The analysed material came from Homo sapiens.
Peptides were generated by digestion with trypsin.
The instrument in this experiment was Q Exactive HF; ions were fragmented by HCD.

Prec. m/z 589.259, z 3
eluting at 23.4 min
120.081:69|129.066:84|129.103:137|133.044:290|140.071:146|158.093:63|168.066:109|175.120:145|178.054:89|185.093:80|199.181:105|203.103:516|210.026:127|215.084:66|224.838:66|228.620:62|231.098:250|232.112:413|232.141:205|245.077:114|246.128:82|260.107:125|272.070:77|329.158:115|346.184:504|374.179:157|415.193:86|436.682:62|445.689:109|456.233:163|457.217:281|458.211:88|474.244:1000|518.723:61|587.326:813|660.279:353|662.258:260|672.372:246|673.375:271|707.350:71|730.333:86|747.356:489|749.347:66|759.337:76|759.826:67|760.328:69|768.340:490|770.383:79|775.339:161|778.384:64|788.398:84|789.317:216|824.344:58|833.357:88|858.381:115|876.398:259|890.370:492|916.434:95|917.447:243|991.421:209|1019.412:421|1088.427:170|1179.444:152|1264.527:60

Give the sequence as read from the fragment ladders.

Taking the precursor at m/z 589.259 with its charge of 3+, we get a neutral mass of 1764.755 Da.

The y-ion series, read from the C-terminus, with a start of 19.018 (water plus a proton):
y1 175.120: +156.102 = R
y2 232.141: +57.021 = G
y3 346.184: +114.043 = N
y4 474.244: +128.060 = Q
y5 587.326: +113.082 = L/I
y6 747.356: +160.030 = C(+57.02)
y7 876.398: +129.042 = E
y8 991.421: +115.023 = D
The gap from the last y ion to the whole peptide (MH+) is 774.34, which corresponds to an unassigned stretch

b fragments, read from the N-terminus, starting with one proton (1.007):
b2 231.098: +230.091 = a gap (could be E + T, or M + V, in either order)
b 662.258: +431.160 = an unassigned stretch
b 775.339: +113.081 = L/I
b 890.370: +115.031 = D
b 1019.412: +129.042 = E
b 1179.444: +160.032 = C(+57.02)

What the steps support is [230.091][431.160]LDEC(cam)LQNGR; they leave the rest open. I and L are not distinguished.

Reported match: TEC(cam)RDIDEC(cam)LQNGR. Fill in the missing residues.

The gap of 230.091 is TE, calculated 230.090.
The gap of 431.160 is C(cam)RD, calculated 431.159.
Whole peptide: calculated 1764.752 Da, measured 1764.755.

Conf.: 0.99
Explained peaks:
- 474.24: y4
- 587.33: y5
- 203.10: a2
- 346.18: y3
- 890.37: b7
- 768.34: y12 2+
- 747.36: y6
- 1019.41: b8
- 133.04: Imm-C(cam)
- 457.22: y4-NH3
- 662.26: b5
- 876.40: y7
- 231.10: b2
- 991.42: y8
- 232.14: y2
- 456.23: y4-H2O
- 775.34: b6
- 374.18: y6 2+
- 1179.44: b9
- 175.12: y1
- 329.16: y3-NH3
- 245.08: DE internal
- 445.69: b7 2+
- 730.33: y6-NH3
- 759.34: y12-H2O 2+
- 760.33: y12-NH3 2+ isotope
- 759.83: y12-NH3 2+
- 158.09: y1-NH3
- 436.68: b7-H2O 2+
- 824.34: y13-NH3 2+